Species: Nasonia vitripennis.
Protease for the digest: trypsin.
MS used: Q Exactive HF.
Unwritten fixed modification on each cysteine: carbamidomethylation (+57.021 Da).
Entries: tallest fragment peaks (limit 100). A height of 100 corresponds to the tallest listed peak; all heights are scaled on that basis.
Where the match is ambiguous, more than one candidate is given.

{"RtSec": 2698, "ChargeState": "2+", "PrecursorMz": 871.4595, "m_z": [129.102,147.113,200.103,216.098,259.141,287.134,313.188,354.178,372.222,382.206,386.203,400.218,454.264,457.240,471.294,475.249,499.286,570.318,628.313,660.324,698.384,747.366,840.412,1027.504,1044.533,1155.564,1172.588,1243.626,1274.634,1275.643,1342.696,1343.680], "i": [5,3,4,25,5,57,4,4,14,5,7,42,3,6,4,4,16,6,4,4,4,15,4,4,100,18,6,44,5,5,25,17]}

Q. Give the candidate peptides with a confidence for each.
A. {"SGAAIVAQPSISNANVDK": 0.99}

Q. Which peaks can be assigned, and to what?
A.
ion	m/z
y1-H2O	129.102
y1	147.113
int. AQ	200.103
b3	216.098
a4	259.141
b4	287.134
int. GAAI	313.188
a5	372.222
b5-H2O	382.206
int. ISNA	386.203
b5	400.218
y4-H2O	457.240
a6	471.294
y4	475.249
b6	499.286
b7	570.318
y6	660.324
b8	698.384
y7	747.366
y10-NH3	1027.504
y10	1044.533
y11-NH3	1155.564
y11	1172.588
y12	1243.626
y13	1342.696

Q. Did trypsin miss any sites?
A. None were missed.